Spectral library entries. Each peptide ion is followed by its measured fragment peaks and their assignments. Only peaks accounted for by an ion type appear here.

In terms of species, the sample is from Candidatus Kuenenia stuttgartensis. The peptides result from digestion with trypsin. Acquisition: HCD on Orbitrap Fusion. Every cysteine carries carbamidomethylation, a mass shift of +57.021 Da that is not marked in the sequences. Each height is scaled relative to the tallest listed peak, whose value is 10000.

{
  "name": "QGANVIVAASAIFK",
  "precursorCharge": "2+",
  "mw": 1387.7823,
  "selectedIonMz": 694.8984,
  "msms": [[147.114,876,"y1"],[186.088,1980,"b2"],[240.099,1225,"b3-NH3"],[257.126,1763,"b3"],[294.183,2573,"y2"],[342.179,889,"internal GANV"],[353.159,959,"b4-H2O"],[354.143,4189,"b4-NH3"],[371.169,1313,"b4"],[407.267,1349,"y3"],[452.228,1306,"b5-H2O"],[453.212,8726,"b5-NH3"],[470.238,981,"b5"],[478.305,825,"y4"],[565.338,1588,"y5"],[566.296,1141,"b6-NH3"],[636.375,1918,"y6"],[685.897,5591,"prec-H2O 2+"],[707.412,5464,"y7"],[806.482,8818,"y8"],[919.566,10000,"y9"],[964.526,1013,"b11-H2O"],[1018.635,2024,"y10"],[1077.610,890,"b12-H2O"],[1132.678,1959,"y11"]]
}
Match confidence: 99%

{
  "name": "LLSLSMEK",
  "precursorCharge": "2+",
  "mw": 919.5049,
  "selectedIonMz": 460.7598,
  "msms": [[129.103,517,"y1-H2O"],[147.114,653,"y1"],[173.129,659,"internal LS-CO"],[199.182,7095,"a2"],[201.124,787,"internal LS"],[219.081,481,"internal SM"],[227.177,1475,"b2"],[258.146,1093,"y2-H2O"],[270.146,736,"internal SLS-H2O"],[276.157,1368,"y2"],[288.157,1244,"internal SLS"],[296.198,531,"b3-H2O"],[348.124,564,"internal SME"],[407.198,1270,"y3"],[494.230,2812,"y4"],[607.315,1060,"y5"],[676.337,529,"y6-H2O"],[694.348,10000,"y6"],[789.422,580,"y7-H2O"],[807.432,2313,"y7"]]
}
Match confidence: 99%

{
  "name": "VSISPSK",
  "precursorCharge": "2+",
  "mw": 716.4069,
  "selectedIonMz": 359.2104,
  "msms": [[129.103,6211,"y1-H2O"],[147.114,2952,"y1"],[159.114,2214,"a2"],[234.146,3108,"y2"],[331.199,10000,"y3"],[418.232,5728,"y4"],[618.349,3901,"y6"]]
}
Match confidence: 99%

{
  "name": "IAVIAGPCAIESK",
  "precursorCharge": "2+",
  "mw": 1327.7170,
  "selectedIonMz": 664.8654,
  "msms": [[129.103,554,"y1-H2O"],[157.134,1622,"a2"],[171.114,540,"internal AV"],[185.130,6548,"b2"],[185.166,1810,"internal VI-CO"],[213.161,880,"internal VI"],[234.146,735,"y2"],[284.198,5811,"b3"],[345.179,576,"y3-H2O"],[355.236,2058,"internal AVIA"],[363.189,755,"y3"],[369.288,792,"a4"],[386.151,627,"internal AGPC"],[397.283,694,"b4"],[402.702,641,"y7 2+"],[476.274,686,"y4"],[547.311,671,"y5"],[804.396,3157,"y7"],[861.418,9204,"y8"],[932.456,10000,"y9"],[1045.540,4197,"y10"],[1144.609,1337,"y11"]]
}
Match confidence: 99%